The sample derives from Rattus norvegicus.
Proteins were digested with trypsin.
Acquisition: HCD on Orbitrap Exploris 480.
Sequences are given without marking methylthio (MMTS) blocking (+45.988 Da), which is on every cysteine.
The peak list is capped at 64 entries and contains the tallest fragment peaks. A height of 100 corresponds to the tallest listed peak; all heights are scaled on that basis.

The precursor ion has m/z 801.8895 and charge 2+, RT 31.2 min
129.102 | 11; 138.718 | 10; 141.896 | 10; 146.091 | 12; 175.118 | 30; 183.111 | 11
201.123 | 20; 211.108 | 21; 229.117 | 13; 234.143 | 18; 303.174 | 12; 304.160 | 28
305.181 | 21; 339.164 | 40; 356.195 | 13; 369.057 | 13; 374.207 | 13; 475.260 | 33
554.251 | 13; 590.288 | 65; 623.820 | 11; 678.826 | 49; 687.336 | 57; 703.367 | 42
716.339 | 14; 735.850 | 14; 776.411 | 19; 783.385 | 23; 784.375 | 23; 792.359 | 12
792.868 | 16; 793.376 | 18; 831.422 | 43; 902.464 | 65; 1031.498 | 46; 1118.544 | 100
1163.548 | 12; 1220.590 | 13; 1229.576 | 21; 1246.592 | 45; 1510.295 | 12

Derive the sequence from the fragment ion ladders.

The precursor m/z of 801.8895 at charge 2+ translates to a neutral mass of 1601.764 Da.

y series, reading in from the C-terminus, initial value water plus a proton (19.018):
y1 175.118: +156.100 = R
y2 303.174: +128.056 = Q
y3 374.207: +71.033 = A
y4 475.260: +101.053 = T
y5 590.288: +115.028 = D
y6 703.367: +113.079 = L/I
y7 831.422: +128.055 = Q
y8 902.464: +71.042 = A
y9 1031.498: +129.034 = E
y10 1118.544: +87.046 = S
y11 1246.592: +128.048 = Q
From the end of the y ladder to the whole peptide (MH+): 356.18 = a gap (residues unknown)

The b ions, taken from the N-terminus, build up from a proton (1.007):
b2 229.117: +228.110 = possibly D + L/I, or E + V, or M + P
b ion 1229.576: +1000.459 = a gap (residues unknown)
Last b ion to MH+ minus water: 355.19 = a gap (residues unknown)

Given the precursor mass, the b ion at 229.117 and the y ion at 1246.592 break bonds that are 128.07 apart: Q

Together the steps give {228.110}QQSEAQLDTAQR, with each open stretch written as its mass. Mass does not tell L from I, so L stands for either.

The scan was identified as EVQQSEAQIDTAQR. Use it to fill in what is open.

The gap of 228.110 is EV, calculated 228.111.
Whole peptide: calculated 1601.765 Da, measured 1601.764.

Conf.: 99%
Matched peaks:
1118.544,y10
590.288,y5
902.464,y8
678.826,y12-H2O^2
1031.498,y9
1246.592,y11
831.422,y7
703.367,y6
339.164,b3-H2O
475.260,y4
175.118,y1
1229.576,b11
211.108,b2-H2O
201.123,a2
793.376,precursor-NH3^2
792.868,precursor-H2O^2
229.117,b2
374.207,y3
554.251,b5-H2O
303.174,y2